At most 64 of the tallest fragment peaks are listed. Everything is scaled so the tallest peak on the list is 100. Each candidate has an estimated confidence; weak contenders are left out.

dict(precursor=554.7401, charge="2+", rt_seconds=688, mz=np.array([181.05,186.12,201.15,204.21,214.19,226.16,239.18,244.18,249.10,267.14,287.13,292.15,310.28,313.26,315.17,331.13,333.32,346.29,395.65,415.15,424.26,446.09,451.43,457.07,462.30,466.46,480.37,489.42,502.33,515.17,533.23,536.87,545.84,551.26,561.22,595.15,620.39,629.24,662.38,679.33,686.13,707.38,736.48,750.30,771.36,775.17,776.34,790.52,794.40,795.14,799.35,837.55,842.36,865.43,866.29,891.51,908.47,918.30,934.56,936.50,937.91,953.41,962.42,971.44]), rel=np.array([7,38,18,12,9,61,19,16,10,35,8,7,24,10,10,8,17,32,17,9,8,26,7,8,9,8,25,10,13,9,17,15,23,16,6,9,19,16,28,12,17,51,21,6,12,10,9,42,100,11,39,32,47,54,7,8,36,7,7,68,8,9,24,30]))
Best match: HESC[+57.0215]N[+0.9840]GLYK (98%)
Molecular formula: C46H69N13O17S; Matched intensity: 26%; Backbone bonds with an ion: 6 of 8; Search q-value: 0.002; Observed mass: 1107.466 Da
Assignments:
* 842.36 = y7
* 799.35 = b7
* 267.14 = b2
* 971.44 = y8
* 480.37 = y4
* 962.42 = b8
* 310.28 = y2
* 545.84 = precursor-H2O++
* 239.18 = a2
* 686.13 = b6
* 629.24 = b5
* 771.36 = a7
* 249.10 = b2-H2O
* 953.41 = y8-H2O
* 934.56 = a8
* 292.15 = y2-H2O

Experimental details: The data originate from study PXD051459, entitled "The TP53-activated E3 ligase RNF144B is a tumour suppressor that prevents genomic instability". The sample was taken from Mus musculus. Experimental condition: material: oncogene-expressing (E1A, HRas G12V) mouse embryonic fibroblasts; genotype: Rnf144b knockdown (shRNA); medium: DMEM with 10% FBS. Proteins were subjected to digestion with trypsin. MS2 spectra: HCD, acquired on Orbitrap Eclipse. Fragments were measured at unit resolution, so match them within 0.5 m/z.